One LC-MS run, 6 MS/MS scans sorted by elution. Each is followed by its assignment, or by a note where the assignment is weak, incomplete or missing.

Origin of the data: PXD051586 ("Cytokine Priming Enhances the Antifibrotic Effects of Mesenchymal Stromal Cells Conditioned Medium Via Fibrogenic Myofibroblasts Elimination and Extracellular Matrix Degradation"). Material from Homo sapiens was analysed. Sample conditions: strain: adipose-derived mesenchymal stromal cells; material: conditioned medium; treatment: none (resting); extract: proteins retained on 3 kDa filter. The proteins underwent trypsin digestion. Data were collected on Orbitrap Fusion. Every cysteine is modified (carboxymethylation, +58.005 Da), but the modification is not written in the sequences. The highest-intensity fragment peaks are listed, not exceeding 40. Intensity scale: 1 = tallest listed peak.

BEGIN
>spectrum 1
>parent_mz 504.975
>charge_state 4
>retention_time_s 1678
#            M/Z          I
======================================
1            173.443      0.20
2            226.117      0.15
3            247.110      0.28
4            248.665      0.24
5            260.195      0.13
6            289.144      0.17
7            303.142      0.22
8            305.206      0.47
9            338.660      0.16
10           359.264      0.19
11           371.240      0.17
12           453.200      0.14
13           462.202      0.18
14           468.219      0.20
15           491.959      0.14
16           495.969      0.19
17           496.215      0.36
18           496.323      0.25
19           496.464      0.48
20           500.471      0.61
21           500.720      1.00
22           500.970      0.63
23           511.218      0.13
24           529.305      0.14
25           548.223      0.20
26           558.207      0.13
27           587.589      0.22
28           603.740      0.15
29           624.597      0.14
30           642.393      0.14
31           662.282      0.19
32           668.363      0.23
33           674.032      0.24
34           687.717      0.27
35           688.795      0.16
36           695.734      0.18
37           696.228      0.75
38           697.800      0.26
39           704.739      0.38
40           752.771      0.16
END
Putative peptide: QQTQHAVEGDCDIHVLK + a calcium ion in place of two protons (+37.947 Da) (site open)
Chance of being right: 90%
Peaks accounted for: 248.665: y4^2+, 260.195: y2, 303.142: b5-H2O^2+, 305.206: y5^2+, 338.660: b6-H2O^2+, 359.264: y3, 462.202: y7^2+, 468.219: b4-H2O, 496.323: y4, 500.471: precursor-H2O^4+, 500.720: precursor-NH3^4+, 500.970: precursor-NH3^4+ M+1, 511.218: y13^3+, 548.223: y9^2+, 587.589: y15^3+, 603.740: y10-H2O^2+, 662.282: y11^2+, 688.795: y12-H2O^2+, 695.734: b12-H2O^2+, 696.228: b12-NH3^2+, 697.800: y12^2+, 704.739: b12^2+, 752.771: b13-NH3^2+

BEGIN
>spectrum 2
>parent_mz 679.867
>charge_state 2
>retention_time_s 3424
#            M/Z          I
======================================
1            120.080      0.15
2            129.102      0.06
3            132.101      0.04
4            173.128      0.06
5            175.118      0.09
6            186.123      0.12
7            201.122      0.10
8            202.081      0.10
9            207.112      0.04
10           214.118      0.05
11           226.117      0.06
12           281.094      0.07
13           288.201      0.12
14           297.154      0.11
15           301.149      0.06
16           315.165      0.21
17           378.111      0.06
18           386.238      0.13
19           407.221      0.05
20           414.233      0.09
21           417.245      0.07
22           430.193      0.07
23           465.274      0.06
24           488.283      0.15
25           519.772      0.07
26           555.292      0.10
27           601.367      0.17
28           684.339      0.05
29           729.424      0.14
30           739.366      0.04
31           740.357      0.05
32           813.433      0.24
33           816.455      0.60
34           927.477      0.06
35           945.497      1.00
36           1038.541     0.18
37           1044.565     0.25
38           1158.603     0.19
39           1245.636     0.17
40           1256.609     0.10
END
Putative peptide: ISNVESQLAEIR
Chance of being right: 99%
Mods: none
Termini: one end was not made by the enzyme
Peaks accounted for: 173.128: a2, 175.118: y1, 186.123: internal NV-CO, 201.122: b2, 202.081: internal SN, 214.118: internal NV, 288.201: y2, 297.154: b3-H2O, 301.149: internal SNV, 315.165: b3, 386.238: a4, 414.233: b4, 417.245: y3, 430.193: internal SNVE, 488.283: y4, 601.367: y5, 729.424: y6, 740.357: b7-H2O, 816.455: y7, 927.477: y8-H2O, 945.497: y8, 1044.565: y9, 1158.603: y10, 1245.636: y11

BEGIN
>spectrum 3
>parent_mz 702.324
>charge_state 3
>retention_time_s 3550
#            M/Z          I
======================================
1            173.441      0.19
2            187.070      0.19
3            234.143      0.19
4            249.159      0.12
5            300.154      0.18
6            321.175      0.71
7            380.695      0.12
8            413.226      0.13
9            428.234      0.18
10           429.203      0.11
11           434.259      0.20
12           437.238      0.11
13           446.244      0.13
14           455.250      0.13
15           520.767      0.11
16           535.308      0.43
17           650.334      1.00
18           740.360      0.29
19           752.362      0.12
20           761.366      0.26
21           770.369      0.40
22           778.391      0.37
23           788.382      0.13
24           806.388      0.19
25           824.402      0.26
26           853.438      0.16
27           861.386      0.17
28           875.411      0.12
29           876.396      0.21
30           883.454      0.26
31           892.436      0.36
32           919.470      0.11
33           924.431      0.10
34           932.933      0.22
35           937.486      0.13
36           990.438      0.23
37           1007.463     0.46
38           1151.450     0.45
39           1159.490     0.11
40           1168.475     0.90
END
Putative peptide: ADLAK[+162.0528]YICDNQDTISSK
Chance of being right: 90%
Mods: a hexose on K5
Peaks accounted for: 187.070: b2, 234.143: y2, 300.154: b3, 321.175: y3, 380.695: y7-H2O^2+, 434.259: y4, 535.308: y5, 650.334: y6, 761.366: y7-NH3, 778.391: y7, 806.388: b6-H2O, 824.402: b6, 875.411: y8-NH3, 892.436: y8, 919.470: b7-H2O, 937.486: b7, 990.438: y9-NH3, 1007.463: y9, 1151.450: y10-NH3, 1168.475: y10

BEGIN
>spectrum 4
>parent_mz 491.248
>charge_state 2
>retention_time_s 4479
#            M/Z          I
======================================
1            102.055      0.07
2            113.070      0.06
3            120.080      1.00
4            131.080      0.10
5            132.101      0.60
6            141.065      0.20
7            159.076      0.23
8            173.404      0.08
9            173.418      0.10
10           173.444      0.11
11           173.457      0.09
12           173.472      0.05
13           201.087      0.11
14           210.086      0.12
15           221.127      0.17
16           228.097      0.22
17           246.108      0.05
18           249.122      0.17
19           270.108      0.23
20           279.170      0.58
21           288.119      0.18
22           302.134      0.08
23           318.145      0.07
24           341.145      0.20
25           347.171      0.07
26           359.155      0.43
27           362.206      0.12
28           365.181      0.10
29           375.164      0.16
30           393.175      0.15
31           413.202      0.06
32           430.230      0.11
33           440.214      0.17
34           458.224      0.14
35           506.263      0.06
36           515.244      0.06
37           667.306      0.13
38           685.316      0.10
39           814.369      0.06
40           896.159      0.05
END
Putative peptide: GTEAVGSTFL
Chance of being right: 99%
Mods: none
Termini: one end was not made by the enzyme
Peaks accounted for: 102.055: imm E, 120.080: imm F, 131.080: a2, 132.101: y1, 141.065: b2-H2O, 159.076: b2, 201.087: internal EA, 221.127: internal TF-CO, 228.097: internal GST-H2O, 246.108: internal GST, 249.122: internal TF, 270.108: b3-H2O, 279.170: y2, 288.119: b3, 302.134: internal TEA, 341.145: b4-H2O, 359.155: b4, 362.206: y3-H2O, 393.175: internal GSTF, 430.230: a5, 440.214: b5-H2O, 458.224: b5, 506.263: y5-H2O, 515.244: b6, 685.316: b8-H2O

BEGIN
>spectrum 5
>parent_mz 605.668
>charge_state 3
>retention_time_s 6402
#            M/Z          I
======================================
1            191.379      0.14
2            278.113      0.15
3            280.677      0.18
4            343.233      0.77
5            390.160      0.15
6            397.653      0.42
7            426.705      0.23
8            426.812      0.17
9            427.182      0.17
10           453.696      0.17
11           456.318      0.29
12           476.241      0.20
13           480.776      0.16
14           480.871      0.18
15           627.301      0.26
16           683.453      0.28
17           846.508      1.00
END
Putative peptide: PEAELSAATVYNLLPVK
Chance of being right: 90%
Mods: none
Peaks accounted for: 278.113: internal YN, 343.233: y3, 427.182: b4, 456.318: y4, 627.301: b6, 846.508: y7

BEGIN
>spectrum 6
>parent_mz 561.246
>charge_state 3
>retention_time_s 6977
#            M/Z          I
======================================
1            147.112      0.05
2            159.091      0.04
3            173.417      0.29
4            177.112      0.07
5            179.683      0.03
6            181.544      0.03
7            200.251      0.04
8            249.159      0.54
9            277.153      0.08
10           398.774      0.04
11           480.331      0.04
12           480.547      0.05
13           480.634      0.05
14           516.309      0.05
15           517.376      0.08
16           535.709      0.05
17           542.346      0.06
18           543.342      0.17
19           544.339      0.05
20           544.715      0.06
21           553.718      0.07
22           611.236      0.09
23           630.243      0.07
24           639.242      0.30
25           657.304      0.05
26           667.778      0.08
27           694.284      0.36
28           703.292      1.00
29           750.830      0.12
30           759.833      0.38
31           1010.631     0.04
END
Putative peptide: unidentified